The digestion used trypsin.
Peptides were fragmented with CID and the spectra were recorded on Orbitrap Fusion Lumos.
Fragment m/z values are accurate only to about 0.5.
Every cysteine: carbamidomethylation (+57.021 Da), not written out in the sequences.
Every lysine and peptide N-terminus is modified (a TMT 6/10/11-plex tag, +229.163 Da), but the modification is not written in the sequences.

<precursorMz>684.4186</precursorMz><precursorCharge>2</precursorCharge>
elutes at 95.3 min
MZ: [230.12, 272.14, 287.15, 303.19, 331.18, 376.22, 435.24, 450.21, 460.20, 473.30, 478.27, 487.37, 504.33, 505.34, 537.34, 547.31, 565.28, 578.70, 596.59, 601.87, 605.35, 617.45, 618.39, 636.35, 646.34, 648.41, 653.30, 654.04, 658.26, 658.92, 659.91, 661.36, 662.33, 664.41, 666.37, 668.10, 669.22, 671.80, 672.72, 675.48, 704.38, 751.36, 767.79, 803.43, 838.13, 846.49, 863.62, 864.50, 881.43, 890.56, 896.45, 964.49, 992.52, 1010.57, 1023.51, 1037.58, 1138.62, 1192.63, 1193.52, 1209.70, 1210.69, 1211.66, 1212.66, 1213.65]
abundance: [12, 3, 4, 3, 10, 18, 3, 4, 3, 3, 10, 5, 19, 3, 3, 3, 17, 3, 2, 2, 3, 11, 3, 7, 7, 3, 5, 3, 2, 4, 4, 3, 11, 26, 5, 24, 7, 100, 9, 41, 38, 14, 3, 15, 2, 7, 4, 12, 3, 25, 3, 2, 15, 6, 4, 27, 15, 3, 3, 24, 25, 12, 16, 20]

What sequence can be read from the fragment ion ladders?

For precursor m/z 684.4186 and charge 2+: neutral mass 1366.823 Da.

Starting from water plus a proton (19.018), the y series reads from the C-terminus:
y1 376.22: +357.20 = K(+229.16)
y2 504.33: +128.11 = Q
y3 617.45: +113.12 = L/I
y4 704.38: +86.93 = S
y5 803.43: +99.05 = V
y6 890.56: +87.13 = S
y7 1037.58: +147.02 = F
Between the last y ion and the whole peptide (MH+): 330.25 = T with the terminal +229.16

b ions read from the N-terminal end; the starting point is a proton (1.007):
b1 331.18: +330.17 = T with the terminal +229.16
b2 478.27: +147.09 = F
b3 565.28: +87.01 = S
b4 664.41: +99.13 = V
b5 751.36: +86.95 = S
b6 864.50: +113.14 = L/I
b7 992.52: +128.02 = Q
Remaining mass between the last b ion and MH+ - H2O: 357.30 = K(+229.16)

The spectrum is assigned to TFSVSLQK, calculated mass 1366.823 Da. The mass differences alone cannot distinguish L from I.

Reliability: 99%
Assignments: precursor-H2O++ 675.48, y4 704.38, y7 1037.58, b4 664.41, y6 890.56, y2 504.33, y1 376.22, b3 565.28, b7 992.52, y5 803.43, b5 751.36, b6 864.50, y3 617.45, b1 331.18, b2 478.27, b6-H2O 846.49, a4 636.35, b4-H2O 646.34, y2-NH3 487.37, a2 450.21, a1 303.19, b2-H2O 460.20, b3-H2O 547.31, a3 537.34, y2 iso1 505.34, y3 iso1 618.39, a7 964.49